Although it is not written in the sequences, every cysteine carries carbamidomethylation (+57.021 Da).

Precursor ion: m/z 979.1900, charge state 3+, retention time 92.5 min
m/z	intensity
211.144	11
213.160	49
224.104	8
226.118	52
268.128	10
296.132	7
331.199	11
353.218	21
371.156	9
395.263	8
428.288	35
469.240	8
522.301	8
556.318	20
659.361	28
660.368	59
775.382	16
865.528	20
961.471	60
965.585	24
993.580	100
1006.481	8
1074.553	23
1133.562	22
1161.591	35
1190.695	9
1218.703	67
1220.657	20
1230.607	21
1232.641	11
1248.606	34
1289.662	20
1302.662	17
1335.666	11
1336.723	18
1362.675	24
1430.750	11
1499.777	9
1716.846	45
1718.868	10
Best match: AVQTRPVLQPQPGSLNSSIWDGSEVLR selected as M+1
Probability: 90%
From protein: Protein PAT1 homolog 1 (PATL1, Q86TB9)
Location: 107-133
Taxon: Homo sapiens
Peak assignments:
internal VL: 213.160
internal QP: 226.118
internal PGSLN: 469.240
b5: 556.318
y6: 660.368
y7: 775.382
b8: 865.528
y8: 961.471
a9: 965.585
b9: 993.580
y9: 1074.553
y10: 1161.591
a11: 1190.695
b11: 1218.703
y11-H2O: 1230.607
y11: 1248.606
y12: 1362.675
y16: 1716.846

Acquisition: The origin of the sample is Homo sapiens. Sample conditions: material: cultured cells; fraction: HILIC fraction 14. Proteins were cut into peptides with trypsin. Ions fragmented via HCD.